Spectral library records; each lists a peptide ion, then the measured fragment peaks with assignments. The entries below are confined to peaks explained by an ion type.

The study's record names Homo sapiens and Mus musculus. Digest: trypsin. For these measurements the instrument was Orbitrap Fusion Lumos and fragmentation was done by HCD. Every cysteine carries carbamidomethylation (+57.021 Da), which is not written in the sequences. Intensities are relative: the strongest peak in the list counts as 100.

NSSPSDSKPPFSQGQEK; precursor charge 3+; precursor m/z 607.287
147.1130, Intensität 4.1 y1;
174.0876, Intensität 10.0 a2;
184.0719, Intensität 4.3 b2-H2O;
185.0560, Intensität 9.6 b2-NH3;
202.0824, Intensität 43.3 b2;
271.1042, Intensität 10.4 b3-H2O;
272.0883, Intensität 3.5 b3-NH3;
282.1091, Intensität 2.9 internal-PSD-H2O;
289.1148, Intensität 8.6 b3;
300.1194, Intensität 7.9 internal-PSD;
369.1410, Intensität 4.0 b4-NH3;
387.1515, Intensität 16.4 internal-SPSD;
461.2355, Intensität 5.5 y4;
509.2541, Intensität 22.0 y9^2;
511.2516, Intensität 38.2 y14^3;
515.2465, Intensität 24.1 internal-PSDSK;
540.2623, Intensität 4.8 y15^3;
564.7921, Intensität 2.9 y10-NH3^2;
589.2917, Intensität 3.3 y5;
612.2986, Intensität 3.5 internal-PSDSKP;
616.8163, Intensität 7.5 y11^2;
674.3300, Intensität 8.3 y12^2;
676.3264, Intensität 6.4 y6;
708.8412, Intensität 3.0 y13-H2O^2;
717.8466, Intensität 19.8 y13^2;
757.3668, Intensität 5.7 y14-H2O^2;
766.3732, Intensität 62.5 y14^2;
809.8882, Intensität 20.2 y15^2;
853.4039, Intensität 3.9 y16^2;
920.4457, Intensität 15.3 y8;
999.4872, Intensität 3.0 y9-H2O;
1000.4792, Intensität 3.0 y9-NH3;
1017.4980, Intensität 100.0 y9;
1145.5905, Intensität 3.9 y10;
1232.6191, Intensität 3.3 y11
Probability correct: 0.99

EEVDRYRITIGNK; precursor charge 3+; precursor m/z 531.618
147.1131, Intensität 16.6 y1;
231.0980, Intensität 6.5 a2;
241.0825, Intensität 5.0 b2-H2O;
244.1296, Intensität 3.1 y2-NH3;
259.0931, Intensität 5.4 b2;
261.1565, Intensität 3.7 y2;
318.1780, Intensität 4.1 y3;
340.1509, Intensität 1.8 b3-H2O;
431.2619, Intensität 3.1 y4;
445.5904, Intensität 4.9 y11^3;
455.1789, Intensität 1.4 b4-H2O;
465.7256, Intensität 1.8 b7-H2O^2;
473.1888, Intensität 1.7 b4;
474.7309, Intensität 6.9 b7^2;
482.7837, Intensität 2.5 y8^2;
488.6050, Intensität 6.3 y12^3;
525.6155, Intensität 47.9 precursor-H2O^3;
525.9479, Intensität 64.5 precursor-NH3^3;
552.3221, Intensität 3.3 y9-NH3^2;
560.8336, Intensität 14.9 y9^2;
572.7921, Intensität 7.8 b9-H2O^2;
581.7974, Intensität 5.6 b9^2;
609.8337, Intensität 8.5 y10-NH3^2;
629.3336, Intensität 7.6 b10-H2O^2;
638.3391, Intensität 6.9 b10^2;
645.3936, Intensität 2.7 y6;
657.8445, Intensität 16.1 b11-H2O^2;
659.3655, Intensität 9.6 y11-NH3^2;
666.8505, Intensität 32.1 b11^2;
714.8694, Intensität 11.1 b12-H2O^2;
715.3625, Intensität 21.3 b12-NH3^2;
723.8719, Intensität 67.3 b12^2;
724.3688, Intensität 100.0 b12^2 M+1;
1145.5541, Intensität 2.1 b9-NH3
Probability correct: 0.99

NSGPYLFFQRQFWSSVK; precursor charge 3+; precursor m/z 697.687
147.1129, Intensität 22.6 y1;
159.0918, Intensität 8.7 immonium W;
174.0874, Intensität 22.8 a2;
184.0717, Intensität 7.9 b2-H2O;
185.0556, Intensität 9.0 b2-NH3;
202.0824, Intensität 38.9 b2;
241.0935, Intensität 4.4 b3-H2O;
242.0772, Intensität 4.9 b3-NH3;
246.1817, Intensität 7.9 y2;
259.1042, Intensität 5.8 b3;
318.1458, Intensität 6.4 internal-GPY;
333.2139, Intensität 9.0 y3;
374.2084, Intensität 5.7 internal-PYL;
420.2462, Intensität 9.8 y4;
432.2258, Intensität 7.8 y7-H2O^2;
606.3224, Intensität 9.9 y5;
611.6548, Intensität 17.9 y14^3;
611.9893, Intensität 30.8 y14^3 M+1;
648.3325, Intensität 5.0 y10-NH3^2;
656.8444, Intensität 23.2 y10^2;
692.0185, Intensität 11.8 precursor-NH3^3;
730.3787, Intensität 60.0 y11^2;
753.3939, Intensität 5.9 y6;
786.9202, Intensität 36.7 y12^2;
787.4229, Intensität 51.8 y12^2 M+1;
868.4509, Intensität 32.2 y13^2;
881.4532, Intensität 4.8 y7;
908.4694, Intensität 7.8 y14-NH3^2;
916.9784, Intensität 53.2 y14^2;
917.4800, Intensität 75.8 y14^2 M+1;
945.4885, Intensität 55.9 y15^2;
945.9902, Intensität 100.0 y15^2 M+1;
989.0104, Intensität 18.3 y16^2;
989.5084, Intensität 28.6 y16^2 M+1;
1165.6125, Intensität 4.8 y9;
1312.6810, Intensität 6.8 y10;
1459.7448, Intensität 6.1 y11
Probability correct: 0.99

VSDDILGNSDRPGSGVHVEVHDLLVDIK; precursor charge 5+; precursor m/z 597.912
147.1128, Intensität 15.1 y1;
159.1129, Intensität 24.1 a2;
175.0715, Intensität 5.5 internal-SD-CO;
187.1079, Intensität 19.4 b2;
199.1806, Intensität 11.1 internal-IL-CO;
201.1236, Intensität 15.3 internal-DI-CO;
203.0665, Intensität 12.2 internal-SD;
227.1757, Intensität 7.9 internal-IL;
229.1187, Intensität 8.6 internal-DI;
231.0613, Intensität 6.0 internal-DD;
260.1975, Intensität 57.7 y2;
318.0941, Intensität 43.5 internal-SDD;
344.1462, Intensität 16.3 internal-DDI;
375.2248, Intensität 4.1 y3;
417.1632, Intensität 11.0 b4;
431.1787, Intensität 16.5 internal-SDDI;
474.2921, Intensität 4.9 y4;
587.3802, Intensität 4.2 y5;
640.3701, Intensität 4.7 y11^2;
700.4648, Intensität 5.0 y6;
708.8985, Intensität 5.8 y12^2;
724.7219, Intensität 8.2 y20^3;
762.7364, Intensität 12.8 y21^3;
781.7434, Intensität 87.9 y22^3;
815.4926, Intensität 7.7 y7;
819.4383, Intensität 100.0 y23^3;
857.1342, Intensität 10.1 y24^3;
895.4767, Intensität 14.8 y25^3;
909.4512, Intensität 11.3 b26^3;
952.5506, Intensität 10.0 y8;
1051.6155, Intensität 5.5 y9;
1180.6627, Intensität 8.5 y10;
1279.7332, Intensität 6.0 y11
Probability correct: 0.99